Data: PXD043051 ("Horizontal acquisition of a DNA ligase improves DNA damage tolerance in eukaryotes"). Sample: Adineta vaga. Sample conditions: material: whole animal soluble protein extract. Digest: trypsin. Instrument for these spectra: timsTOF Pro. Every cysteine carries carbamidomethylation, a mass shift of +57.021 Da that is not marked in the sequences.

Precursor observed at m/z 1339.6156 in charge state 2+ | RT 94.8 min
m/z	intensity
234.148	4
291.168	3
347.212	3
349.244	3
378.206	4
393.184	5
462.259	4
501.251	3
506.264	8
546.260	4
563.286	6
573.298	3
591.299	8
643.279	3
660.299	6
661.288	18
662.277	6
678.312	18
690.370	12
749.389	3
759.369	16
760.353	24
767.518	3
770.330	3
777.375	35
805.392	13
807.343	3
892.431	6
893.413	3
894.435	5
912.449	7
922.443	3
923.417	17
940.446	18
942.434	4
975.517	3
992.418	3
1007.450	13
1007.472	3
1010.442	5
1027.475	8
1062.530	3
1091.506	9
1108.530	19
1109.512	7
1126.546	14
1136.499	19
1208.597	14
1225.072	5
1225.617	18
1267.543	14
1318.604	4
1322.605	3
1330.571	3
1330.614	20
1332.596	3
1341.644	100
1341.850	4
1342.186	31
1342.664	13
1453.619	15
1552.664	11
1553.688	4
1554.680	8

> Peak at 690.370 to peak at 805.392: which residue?
Gap: 115.022 | Match: aspartate (D) | Residue mass: 115.027

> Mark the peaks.
234.15 is y_2 +SK | 462.26 is y_4 +DL | 591.30 is y_5 +E | 690.37 is y_6 +V | 805.39 is y_7 +D | 892.43 is y_8 +S | 1007.45 is y_9 +D | 1136.50 is y_10 +E | 1267.54 is y_11 +M | 1453.62 is y_12 +W | 1225.07 is y_21(2+) | 393.18 is b_3 +QTY | 506.26 is b_4 +L | 563.29 is b_5 +G | 678.31 is b_6 +D | 777.38 is b_7 +V | 940.45 is b_8 +Y | 1027.48 is b_9 +S | 1126.55 is b_10 +V | 1225.62 is b_11 +V | 573.30 is y_5-H2O | 942.43 is y_16-H2O(2+) | 546.26 is b_5-NH3 | 660.30 is b_6-H2O | 661.29 is b_6-NH3 | 759.37 is b_7-H2O | 760.35 is b_7-NH3 | 922.44 is b_8-H2O | 923.42 is b_8-NH3 | 1010.44 is b_9-NH3 | 1108.53 is b_10-H2O | 1109.51 is b_10-NH3 | 1208.60 is b_11-NH3 | 749.39 is a_7 | 912.45 is a_8 | 1330.61 is p-H2O(2+) | 378.21 is TYL internal

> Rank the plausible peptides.
QTYLGDVYSVVWMEDSDVEDLSK
Conf.: high, 99%
Other candidates: n/a

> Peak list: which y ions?
y2, y4, y5, y6, y7, y8, y9, y10, y11, y12 and y21.

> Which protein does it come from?
Hemoglobinase (EDS130_LOCUS8779, A0A813Y8U2, Adineta ricciae), residues 263 to 285 (other genes whose proteins hold it: 1).